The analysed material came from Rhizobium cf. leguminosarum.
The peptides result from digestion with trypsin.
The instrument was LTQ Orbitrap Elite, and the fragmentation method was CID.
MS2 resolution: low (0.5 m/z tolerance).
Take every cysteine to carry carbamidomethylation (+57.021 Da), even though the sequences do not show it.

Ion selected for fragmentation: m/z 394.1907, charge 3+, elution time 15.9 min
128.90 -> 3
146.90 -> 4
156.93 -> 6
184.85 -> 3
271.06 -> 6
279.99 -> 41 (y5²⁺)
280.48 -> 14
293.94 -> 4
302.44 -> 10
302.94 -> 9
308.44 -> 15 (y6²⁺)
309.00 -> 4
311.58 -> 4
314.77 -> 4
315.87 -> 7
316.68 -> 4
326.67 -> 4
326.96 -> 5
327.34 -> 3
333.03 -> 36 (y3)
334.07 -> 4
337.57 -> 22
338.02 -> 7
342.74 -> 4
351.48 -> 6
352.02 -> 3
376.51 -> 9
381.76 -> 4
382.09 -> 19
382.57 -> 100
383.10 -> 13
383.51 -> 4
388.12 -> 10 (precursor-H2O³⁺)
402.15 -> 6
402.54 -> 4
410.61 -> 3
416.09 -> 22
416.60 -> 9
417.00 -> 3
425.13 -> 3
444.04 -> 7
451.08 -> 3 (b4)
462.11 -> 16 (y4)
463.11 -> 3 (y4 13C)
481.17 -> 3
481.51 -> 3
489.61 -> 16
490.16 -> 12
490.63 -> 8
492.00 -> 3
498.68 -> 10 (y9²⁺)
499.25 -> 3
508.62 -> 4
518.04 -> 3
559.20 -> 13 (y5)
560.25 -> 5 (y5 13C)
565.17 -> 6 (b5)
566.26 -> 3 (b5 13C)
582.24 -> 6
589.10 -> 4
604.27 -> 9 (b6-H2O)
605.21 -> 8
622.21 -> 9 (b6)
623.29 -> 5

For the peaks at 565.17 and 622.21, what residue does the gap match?
For a gap of 57.04, the match is glycine (G), with residue mass 57.02.

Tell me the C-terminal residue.
Lysine, written K.

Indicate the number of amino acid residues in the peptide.
A total of 11 residues.

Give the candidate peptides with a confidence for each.
AIHENGPEGEK (99%)